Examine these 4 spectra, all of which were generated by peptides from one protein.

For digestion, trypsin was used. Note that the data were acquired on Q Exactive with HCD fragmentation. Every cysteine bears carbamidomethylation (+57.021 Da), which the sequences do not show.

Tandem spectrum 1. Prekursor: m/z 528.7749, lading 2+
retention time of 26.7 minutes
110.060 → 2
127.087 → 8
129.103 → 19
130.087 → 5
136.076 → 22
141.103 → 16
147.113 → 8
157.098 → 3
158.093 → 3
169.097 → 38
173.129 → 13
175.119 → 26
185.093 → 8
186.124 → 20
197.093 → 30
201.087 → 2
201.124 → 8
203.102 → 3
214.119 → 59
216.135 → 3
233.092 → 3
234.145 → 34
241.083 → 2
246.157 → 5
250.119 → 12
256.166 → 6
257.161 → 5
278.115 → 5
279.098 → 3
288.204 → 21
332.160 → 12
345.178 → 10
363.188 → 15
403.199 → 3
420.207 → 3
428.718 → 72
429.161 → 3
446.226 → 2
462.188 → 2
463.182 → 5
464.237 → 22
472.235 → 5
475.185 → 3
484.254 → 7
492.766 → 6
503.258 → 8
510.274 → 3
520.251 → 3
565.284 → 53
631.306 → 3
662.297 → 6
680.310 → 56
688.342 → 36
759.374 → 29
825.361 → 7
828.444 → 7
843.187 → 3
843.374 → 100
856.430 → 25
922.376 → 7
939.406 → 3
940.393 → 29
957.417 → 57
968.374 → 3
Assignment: LSPAGQQEAR (99%)
Peak labels:
m/z 158.093: y1-NH3
m/z 173.129: a2
m/z 175.119: y1
m/z 201.124: b2
m/z 246.157: y2
m/z 420.207: y8-NH3 2+
m/z 428.718: y8 2+
m/z 472.235: y9 2+
m/z 503.258: y4
m/z 688.342: y6
m/z 759.374: y7
m/z 856.430: y8

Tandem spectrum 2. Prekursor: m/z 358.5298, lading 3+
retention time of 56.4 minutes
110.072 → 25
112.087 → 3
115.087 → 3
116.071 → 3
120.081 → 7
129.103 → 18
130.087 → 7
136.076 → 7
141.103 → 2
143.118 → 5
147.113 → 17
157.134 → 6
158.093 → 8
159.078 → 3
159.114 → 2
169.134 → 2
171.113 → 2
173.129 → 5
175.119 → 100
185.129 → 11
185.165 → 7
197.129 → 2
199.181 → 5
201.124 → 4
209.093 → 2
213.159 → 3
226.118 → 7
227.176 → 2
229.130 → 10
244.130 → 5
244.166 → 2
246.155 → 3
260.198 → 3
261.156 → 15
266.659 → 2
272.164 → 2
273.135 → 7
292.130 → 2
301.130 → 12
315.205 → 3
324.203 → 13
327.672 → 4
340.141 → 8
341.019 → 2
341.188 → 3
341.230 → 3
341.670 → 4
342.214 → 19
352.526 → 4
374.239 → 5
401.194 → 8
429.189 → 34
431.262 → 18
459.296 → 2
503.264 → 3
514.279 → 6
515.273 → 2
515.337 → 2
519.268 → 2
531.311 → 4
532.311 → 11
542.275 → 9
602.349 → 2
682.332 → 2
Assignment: HYGALTGLNK (99%)
Peak labels:
m/z 110.072: immonium H
m/z 129.103: y1-H2O
m/z 130.087: y1-NH3
m/z 136.076: immonium Y
m/z 147.113: y1
m/z 244.130: y2-NH3
m/z 261.156: y2
m/z 266.659: y5 2+
m/z 273.135: a2
m/z 292.130: internal YGA
m/z 301.130: b2
m/z 340.141: b3-H2O
m/z 341.670: b7-H2O 2+
m/z 352.526: precursor-H2O 3+
m/z 374.239: y3
m/z 401.194: a4
m/z 429.189: b4
m/z 431.262: y4
m/z 514.279: a5
m/z 532.311: y5
m/z 542.275: b5
m/z 682.332: b7-H2O

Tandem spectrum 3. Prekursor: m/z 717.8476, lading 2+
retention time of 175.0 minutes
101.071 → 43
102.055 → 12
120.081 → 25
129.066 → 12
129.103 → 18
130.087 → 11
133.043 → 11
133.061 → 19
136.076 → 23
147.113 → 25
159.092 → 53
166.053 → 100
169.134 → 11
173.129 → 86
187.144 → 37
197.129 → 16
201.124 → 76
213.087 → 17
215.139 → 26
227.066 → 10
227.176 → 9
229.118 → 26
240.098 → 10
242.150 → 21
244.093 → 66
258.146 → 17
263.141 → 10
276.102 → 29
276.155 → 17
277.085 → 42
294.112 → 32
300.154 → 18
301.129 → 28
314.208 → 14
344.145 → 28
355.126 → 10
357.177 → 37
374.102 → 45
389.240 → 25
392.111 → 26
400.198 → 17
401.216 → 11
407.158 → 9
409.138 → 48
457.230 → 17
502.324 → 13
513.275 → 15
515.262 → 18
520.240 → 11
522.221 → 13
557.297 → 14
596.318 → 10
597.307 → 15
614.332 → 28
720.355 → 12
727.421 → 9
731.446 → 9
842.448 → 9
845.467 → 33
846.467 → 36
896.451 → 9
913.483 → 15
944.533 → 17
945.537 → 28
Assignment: TLWNVLDAIDQM(+15.99) (99%)
Peak labels:
m/z 101.071: immonium Q
m/z 102.055: y1-CH4SO
m/z 159.092: immonium W
m/z 166.053: y1
m/z 187.144: a2
m/z 197.129: b2-H2O
m/z 215.139: b2
m/z 276.102: y2-H2O
m/z 277.085: y2-NH3
m/z 294.112: y2
m/z 300.154: internal LDA
m/z 357.177: internal IDQ
m/z 392.111: y3-NH3
m/z 400.198: internal WNV
m/z 401.216: b3
m/z 409.138: y3
m/z 515.262: b4
m/z 522.221: y4
m/z 596.318: b5-H2O
m/z 597.307: b5-NH3
m/z 614.332: b5
m/z 727.421: b6
m/z 842.448: b7
m/z 896.451: b8-NH3
m/z 913.483: b8

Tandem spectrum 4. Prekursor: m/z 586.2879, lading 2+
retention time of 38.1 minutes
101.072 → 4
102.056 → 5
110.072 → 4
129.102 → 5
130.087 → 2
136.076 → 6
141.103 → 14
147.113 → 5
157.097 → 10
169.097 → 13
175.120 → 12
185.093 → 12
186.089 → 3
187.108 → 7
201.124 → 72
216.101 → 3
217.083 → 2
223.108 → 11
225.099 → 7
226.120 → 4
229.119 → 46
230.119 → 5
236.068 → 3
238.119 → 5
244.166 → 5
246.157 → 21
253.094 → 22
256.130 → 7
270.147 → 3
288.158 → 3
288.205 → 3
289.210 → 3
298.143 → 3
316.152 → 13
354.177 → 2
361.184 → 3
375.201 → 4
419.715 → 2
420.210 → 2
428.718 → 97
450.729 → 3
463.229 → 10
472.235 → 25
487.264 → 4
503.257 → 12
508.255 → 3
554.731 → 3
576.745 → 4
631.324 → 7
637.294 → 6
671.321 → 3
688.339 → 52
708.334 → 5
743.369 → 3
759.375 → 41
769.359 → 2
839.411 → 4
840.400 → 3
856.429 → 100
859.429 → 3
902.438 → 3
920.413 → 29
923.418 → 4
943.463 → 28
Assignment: DLSPAGQQEAR (99%)
Peak labels:
m/z 101.072: immonium Q
m/z 102.056: immonium E
m/z 141.103: internal PA-CO
m/z 157.097: internal SP-CO
m/z 169.097: internal PA
m/z 175.120: y1
m/z 185.093: internal SP
m/z 186.089: internal GQ
m/z 201.124: a2
m/z 226.120: internal PAG
m/z 229.119: b2
m/z 238.119: internal SPA-H2O
m/z 246.157: y2
m/z 256.130: internal SPA
m/z 288.158: a3
m/z 298.143: b3-H2O
m/z 316.152: b3
m/z 354.177: internal PAGQ
m/z 375.201: y3
m/z 419.715: y8-H2O 2+
m/z 420.210: y8-NH3 2+
m/z 428.718: y8 2+
m/z 463.229: y9-H2O 2+
m/z 472.235: y9 2+
m/z 503.257: y4
m/z 631.324: y5
m/z 688.339: y6
m/z 759.375: y7
m/z 839.411: y8-NH3
m/z 856.429: y8
m/z 943.463: y9

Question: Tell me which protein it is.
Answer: Phosphoglycerate mutase 1 (PGAM1, Q5ZLN1, Gallus gallus).

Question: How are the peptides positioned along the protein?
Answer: DLSPAGQQEAR (29-39), LSPAGQQEAR (30-39), TLWNVLDAIDQM (66-77), HYGALTGLNK (91-100).

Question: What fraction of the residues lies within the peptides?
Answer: Out of 254 residues, 33; that is 13%.